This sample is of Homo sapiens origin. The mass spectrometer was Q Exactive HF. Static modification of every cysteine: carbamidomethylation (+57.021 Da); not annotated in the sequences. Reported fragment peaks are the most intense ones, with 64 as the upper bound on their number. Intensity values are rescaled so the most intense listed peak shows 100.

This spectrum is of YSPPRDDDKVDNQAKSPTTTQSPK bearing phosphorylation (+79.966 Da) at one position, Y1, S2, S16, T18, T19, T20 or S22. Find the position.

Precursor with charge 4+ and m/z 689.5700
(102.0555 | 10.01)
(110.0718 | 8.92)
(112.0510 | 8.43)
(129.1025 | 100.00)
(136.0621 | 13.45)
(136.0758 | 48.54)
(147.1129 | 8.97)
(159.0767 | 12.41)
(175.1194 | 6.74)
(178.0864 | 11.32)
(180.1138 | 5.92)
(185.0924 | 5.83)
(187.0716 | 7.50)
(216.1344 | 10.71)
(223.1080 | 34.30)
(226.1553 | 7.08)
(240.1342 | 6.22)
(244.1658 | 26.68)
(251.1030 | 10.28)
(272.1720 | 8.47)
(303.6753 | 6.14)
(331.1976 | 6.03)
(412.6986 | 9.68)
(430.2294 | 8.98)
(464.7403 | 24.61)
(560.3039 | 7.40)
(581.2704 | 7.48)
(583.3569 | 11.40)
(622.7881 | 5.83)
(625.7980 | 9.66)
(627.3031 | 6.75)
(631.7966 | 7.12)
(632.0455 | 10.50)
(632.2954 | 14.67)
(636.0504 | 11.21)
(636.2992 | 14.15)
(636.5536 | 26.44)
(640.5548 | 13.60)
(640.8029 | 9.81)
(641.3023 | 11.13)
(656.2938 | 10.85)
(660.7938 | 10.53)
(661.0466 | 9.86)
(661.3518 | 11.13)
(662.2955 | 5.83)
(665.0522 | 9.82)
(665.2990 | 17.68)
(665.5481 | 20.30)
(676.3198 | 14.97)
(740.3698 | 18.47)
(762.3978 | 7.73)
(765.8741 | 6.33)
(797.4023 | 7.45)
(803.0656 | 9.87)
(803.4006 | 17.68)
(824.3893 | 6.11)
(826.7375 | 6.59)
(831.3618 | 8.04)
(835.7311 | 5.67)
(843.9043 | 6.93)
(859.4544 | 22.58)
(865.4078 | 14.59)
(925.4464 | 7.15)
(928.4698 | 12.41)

A fit to y8²⁺ at 430.2294, b17³⁺ at 665.2990 and y8 at 859.4544 is obtained with S16 and not with T18. ion(s): y6 at 661.3518, b17³⁺ at 665.2990 and y8 at 859.4544 | fits: S16 | does not fit: T19. Compatible with y6 at 661.3518, b17³⁺ at 665.2990 and y8 at 859.4544: S16. Not compatible: T20. S16 is the site: YSPPRDDDKVDNQAKS[Phospho]PTTTQSPK.

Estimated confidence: 0.99
Fragment assignments:
- y1-H2O, 129.1025
- immonium Y, 136.0758
- a2, 223.1080
- y2, 244.1658
- y9-H3PO4²⁺, 464.7403
- y8, 859.4544
- b17³⁺, 665.2990
- b15²⁺, 865.4078
- y9-H3PO4, 928.4698
- y6, 661.3518
- b2, 251.1030
- y8²⁺, 430.2294
- y1, 147.1129
- b7, 831.3618
- y7, 762.3978
- internal PPRDD, 581.2704
- y5, 560.3039
- y2-H2O, 226.1553
- y3, 331.1976
- y22³⁺, 835.7311